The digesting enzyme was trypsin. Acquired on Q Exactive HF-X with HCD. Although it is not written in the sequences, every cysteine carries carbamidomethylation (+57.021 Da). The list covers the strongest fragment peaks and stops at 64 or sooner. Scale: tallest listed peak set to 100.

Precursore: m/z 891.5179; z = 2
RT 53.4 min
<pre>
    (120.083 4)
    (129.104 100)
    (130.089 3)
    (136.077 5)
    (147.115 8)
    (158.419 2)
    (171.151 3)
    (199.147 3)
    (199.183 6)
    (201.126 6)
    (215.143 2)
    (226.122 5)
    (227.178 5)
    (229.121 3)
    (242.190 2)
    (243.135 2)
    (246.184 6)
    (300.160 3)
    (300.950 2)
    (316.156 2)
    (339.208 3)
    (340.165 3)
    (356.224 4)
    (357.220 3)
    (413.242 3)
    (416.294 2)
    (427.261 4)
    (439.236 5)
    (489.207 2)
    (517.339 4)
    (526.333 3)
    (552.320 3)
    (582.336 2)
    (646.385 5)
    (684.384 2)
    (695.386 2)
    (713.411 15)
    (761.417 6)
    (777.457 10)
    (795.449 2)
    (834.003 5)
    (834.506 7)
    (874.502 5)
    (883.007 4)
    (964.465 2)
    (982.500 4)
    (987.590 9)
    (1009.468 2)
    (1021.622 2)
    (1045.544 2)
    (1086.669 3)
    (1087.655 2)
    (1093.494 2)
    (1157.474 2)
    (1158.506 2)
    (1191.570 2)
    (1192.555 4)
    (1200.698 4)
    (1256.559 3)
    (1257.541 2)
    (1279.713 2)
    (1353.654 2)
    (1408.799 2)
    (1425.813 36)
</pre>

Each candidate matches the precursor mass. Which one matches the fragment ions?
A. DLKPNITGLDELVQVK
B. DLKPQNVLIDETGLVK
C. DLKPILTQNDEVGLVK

Option B.

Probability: 99%
Peaks accounted for:
- y1-H2O, 129.104
- y1-NH3, 130.089
- y1, 147.115
- a2, 201.126
- b2, 229.121
- y2, 246.184
- b3-H2O, 339.208
- int(PQN), 340.165
- b3, 357.220
- y4, 416.294
- int(PQNV), 439.236
- y5, 517.339
- int(PQNVL), 552.320
- b5, 582.336
- y6, 646.385
- y13++, 713.411
- y7, 761.417
- y14++, 777.457
- b7, 795.449
- y15++, 834.003
- y15++ 13C, 834.506
- y8, 874.502
- precursor-NH3++, 883.007
- y9, 987.590
- b9, 1021.622
- y10, 1086.669
- y11, 1200.698
- y13-NH3, 1408.799
- y13, 1425.813